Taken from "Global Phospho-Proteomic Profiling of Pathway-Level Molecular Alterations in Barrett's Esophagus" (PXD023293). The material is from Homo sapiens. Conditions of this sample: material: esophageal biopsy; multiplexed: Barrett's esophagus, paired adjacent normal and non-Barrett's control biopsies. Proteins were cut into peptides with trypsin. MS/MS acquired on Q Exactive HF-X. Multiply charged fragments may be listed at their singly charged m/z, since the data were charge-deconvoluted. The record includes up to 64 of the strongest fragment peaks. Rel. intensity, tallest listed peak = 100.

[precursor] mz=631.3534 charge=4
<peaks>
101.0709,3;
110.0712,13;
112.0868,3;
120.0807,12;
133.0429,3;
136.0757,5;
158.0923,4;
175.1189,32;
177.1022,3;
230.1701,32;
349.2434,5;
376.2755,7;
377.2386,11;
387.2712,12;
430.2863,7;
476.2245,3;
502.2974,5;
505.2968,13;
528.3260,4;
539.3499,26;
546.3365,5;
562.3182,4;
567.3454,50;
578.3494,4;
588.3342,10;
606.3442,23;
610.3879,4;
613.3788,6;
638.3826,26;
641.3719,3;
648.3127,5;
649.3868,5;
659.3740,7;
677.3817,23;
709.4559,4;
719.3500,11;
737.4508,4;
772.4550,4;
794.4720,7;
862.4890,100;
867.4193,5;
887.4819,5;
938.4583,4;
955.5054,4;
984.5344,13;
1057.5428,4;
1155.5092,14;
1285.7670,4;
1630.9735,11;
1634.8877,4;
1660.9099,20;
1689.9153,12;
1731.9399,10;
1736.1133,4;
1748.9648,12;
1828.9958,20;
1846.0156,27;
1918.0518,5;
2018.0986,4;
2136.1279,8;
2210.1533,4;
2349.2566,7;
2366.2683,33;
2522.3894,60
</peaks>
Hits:
* (tmt)-FQTAPPGK(tmt)YPN(deam)GFRDVLR - firm
Mods: a TMT 6/10/11-plex tag on the N-terminus, a TMT 6/10/11-plex tag on K8 and deamidation on N11; Elemental formula: C111[13C]8H182N28[15N]2O30; Monoisotopic mass: 2521.3847 Da; Precursor error: -0.1 ppm; Bonds covered: 10 of 17; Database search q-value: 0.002; Protein: Mitochondrial carnitine/acylcarnitine carrier protein (SLC25A20, O43772); Stretches of unproven order: P6-K8, Y9-N11, G12-R14, V16-L17
Assigned peaks:
862.4890 y7
2522.3894 p
175.1189 y1
230.1701 intact tag
1846.0156 y14
606.3442 b3
677.3817 b4
1660.9099 b11
1828.9958 y14-NH3
505.2968 b2
387.2712 y3
120.0807 Imm-F
1748.9648 y13
377.2386 b1
588.3342 b3-H2O
1731.9399 y13-NH3
2136.1279 b15
659.3740 b4-H2O
502.2974 y4
887.4819 int. PGK(tmt)YPN(deam)
349.2434 a1
649.3868 a4
136.0757 Imm-Y
772.4550 int. PPGK(tmt)Y
578.3494 a3
2018.0986 y16
1057.5428 y9-NH3
1285.7670 b8
1634.8877 y12-NH3
158.0923 y1-NH3
476.2245 int. N(deam)GFR
641.3719 y5-NH3
112.0868 Imm-R-NH3
101.0709 Imm-Q